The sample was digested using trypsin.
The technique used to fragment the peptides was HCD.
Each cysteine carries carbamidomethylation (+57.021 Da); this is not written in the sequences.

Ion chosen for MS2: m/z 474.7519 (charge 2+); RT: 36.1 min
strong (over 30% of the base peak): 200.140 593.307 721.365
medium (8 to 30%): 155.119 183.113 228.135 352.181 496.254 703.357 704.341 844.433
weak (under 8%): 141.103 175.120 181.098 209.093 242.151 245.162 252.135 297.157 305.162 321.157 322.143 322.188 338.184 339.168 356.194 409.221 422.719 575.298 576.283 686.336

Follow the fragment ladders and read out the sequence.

The uncharged mass of the precursor at m/z 474.7519 (2+) is 947.489 Da.

Beginning at water plus a proton (19.018), read the y ions from the C-terminus:
y1 175.120: +156.102 = R
y2 322.188: +147.068 = F
y3 409.221: +87.033 = S
y4 496.254: +87.033 = S
y5 593.307: +97.053 = P
y6 721.365: +128.058 = Q
Interval from the last y ion to the full peptide (MH+): 227.13 = tentatively A + R, or L/I + N, or Q + V, order unknown

b series read N-terminus first; origin at a proton (1.007):
b2 228.135: +227.128 = tentatively A + R, or L/I + N, or Q + V, order unknown
b3 356.194: +128.059 = Q

From these steps alone: [227.128 Da]QPSSFR.

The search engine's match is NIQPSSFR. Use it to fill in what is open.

227.128: NI, 227.127 by calculation
Calculated mass 947.482 Da; observed 947.489 Da.

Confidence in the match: 99%
Identified fragments: [(175.120, "y1+"), (200.140, "a2+"), (228.135, "b2+"), (242.151, "IQ internal"), (297.157, "y5++"), (305.162, "y2-NH3+"), (322.143, "SSF internal"), (322.188, "y2+"), (338.184, "b3-H2O+"), (339.168, "b3-NH3+"), (352.181, "y6-H2O++"), (356.194, "b3+"), (409.221, "y3+"), (496.254, "y4+"), (575.298, "y5-H2O+"), (576.283, "y5-NH3+"), (593.307, "y5+"), (703.357, "y6-H2O+"), (704.341, "y6-NH3+"), (721.365, "y6+")]